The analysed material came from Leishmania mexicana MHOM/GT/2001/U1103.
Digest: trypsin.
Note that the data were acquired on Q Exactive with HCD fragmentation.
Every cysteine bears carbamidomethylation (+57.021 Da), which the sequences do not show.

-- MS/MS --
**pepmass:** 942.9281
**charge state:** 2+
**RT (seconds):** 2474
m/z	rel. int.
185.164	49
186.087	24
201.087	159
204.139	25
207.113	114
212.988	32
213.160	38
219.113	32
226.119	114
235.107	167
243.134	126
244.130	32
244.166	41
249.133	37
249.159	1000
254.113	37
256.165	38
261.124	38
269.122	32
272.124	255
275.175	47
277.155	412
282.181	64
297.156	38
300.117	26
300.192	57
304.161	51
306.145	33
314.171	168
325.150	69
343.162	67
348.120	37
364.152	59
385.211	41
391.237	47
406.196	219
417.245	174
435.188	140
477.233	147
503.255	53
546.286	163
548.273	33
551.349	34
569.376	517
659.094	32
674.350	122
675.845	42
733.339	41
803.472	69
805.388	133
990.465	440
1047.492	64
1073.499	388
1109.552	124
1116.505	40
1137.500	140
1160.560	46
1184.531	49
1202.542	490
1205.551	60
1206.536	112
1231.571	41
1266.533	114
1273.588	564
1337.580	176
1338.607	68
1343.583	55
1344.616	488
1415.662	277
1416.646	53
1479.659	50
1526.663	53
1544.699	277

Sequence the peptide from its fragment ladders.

The neutral mass calculated from the precursor m/z 942.9281 and charge 2+ is 1883.842 Da.

Series: y; read from: C-terminus; start: water plus a proton (19.018):
y2 304.161: +285.143 = tentatively E + R, or V + W, order unknown
y3 417.245: +113.084 = L/I
y4 546.286: +129.041 = E
y5 674.350: +128.064 = Q
y6 805.388: +131.038 = M
y8 990.465: +185.077 = tentatively A + N, or G + Q, order unknown
y9 1137.500: +147.035 = M(+15.99)
y10 1266.533: +129.033 = E
y11 1337.580: +71.047 = A
y13 1479.659: +142.079 = perhaps A + A
From the last y ion up to MH+: 405.19 = an unassigned stretch

b ladder from the N-terminus, baseline proton = 1.007:
b2 277.155: +276.148 = tentatively L/I + Y, order unknown
b3 406.196: +129.041 = E
b4 477.233: +71.037 = A
b5 548.273: +71.040 = A

Together the steps give (276.148 Da)EAAAEM(+15.99)(185.077 Da)MQEL(285.143 Da), with each open stretch written as its mass. Read L as L or I.

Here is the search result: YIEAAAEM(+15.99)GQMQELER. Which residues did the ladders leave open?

276.148 = YI (calculated 276.147)
185.077 = GQ (calculated 185.080)
285.143 = ER (calculated 285.144)
The whole peptide comes to 1883.839 Da, against 1883.842 measured.

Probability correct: 0.99
Peak labels:
249.159: a2
1273.588: y11-64
1202.542: y10-64
1344.616: y12-64
990.465: y8
277.155: b2
1073.499: y9-64
1544.699: y14-64
1415.662: y13-64
272.124: EAA internal
406.196: b3
1337.580: y11
417.245: y3
314.171: IEA internal
546.286: y4
477.233: b4
1137.500: y9
805.388: y6
674.350: y5
1266.533: y10
343.162: EAAA internal
304.161: y2
1479.659: y13
348.120: AEM(+15.99) internal
254.113: EAA-18 internal
548.273: b5